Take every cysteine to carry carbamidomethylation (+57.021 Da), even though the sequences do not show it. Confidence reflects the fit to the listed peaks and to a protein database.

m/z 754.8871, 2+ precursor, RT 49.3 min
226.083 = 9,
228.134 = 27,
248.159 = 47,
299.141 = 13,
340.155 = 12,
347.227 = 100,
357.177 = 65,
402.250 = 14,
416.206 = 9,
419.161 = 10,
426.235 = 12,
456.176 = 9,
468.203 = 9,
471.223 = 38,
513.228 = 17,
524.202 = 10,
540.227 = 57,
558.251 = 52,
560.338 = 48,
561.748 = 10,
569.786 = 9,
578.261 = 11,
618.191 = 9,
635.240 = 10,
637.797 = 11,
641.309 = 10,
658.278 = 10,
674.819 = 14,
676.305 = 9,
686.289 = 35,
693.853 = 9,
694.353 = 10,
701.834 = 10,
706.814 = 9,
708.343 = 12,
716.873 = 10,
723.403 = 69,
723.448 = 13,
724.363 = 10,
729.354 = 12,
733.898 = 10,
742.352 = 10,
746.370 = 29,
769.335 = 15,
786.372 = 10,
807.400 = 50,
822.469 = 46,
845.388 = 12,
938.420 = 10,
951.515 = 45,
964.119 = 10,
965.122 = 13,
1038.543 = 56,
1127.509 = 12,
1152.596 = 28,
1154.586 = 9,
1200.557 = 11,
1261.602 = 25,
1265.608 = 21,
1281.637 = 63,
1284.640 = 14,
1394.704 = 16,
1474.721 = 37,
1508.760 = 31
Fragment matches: b2 228.13; y2 248.16; b3-NH3 340.16; y3 347.23; b3 357.18; b4 471.22; b5 558.25; y5 560.34; y11²⁺ 641.31; y6 723.40; parent-NH3²⁺ 746.37; b7-NH3 769.34; b7 786.37; y7 822.47; y8 951.52; y9 1038.54; y10 1152.60; b11 1261.60; y11 1281.64; y12 1394.70; parent 1508.76
Candidate sequences:
* NLENSQ[+0.9840]VYNVVTK (confidence 99%)
Theoretical neutral mass: 1507.7518 Da | From protein: Iron complex outermembrane recepter protein (SAMN05444388_11291, A0A1M5TY00) | Taxon: Flavobacterium johnsoniae | Observed mass: 1507.760 Da

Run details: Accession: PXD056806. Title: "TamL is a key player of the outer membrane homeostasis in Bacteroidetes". In terms of species, the sample is from Flavobacterium johnsoniae. The sample: medium: CYE medium. Protease: trypsin. Instrument | timsTOF Pro.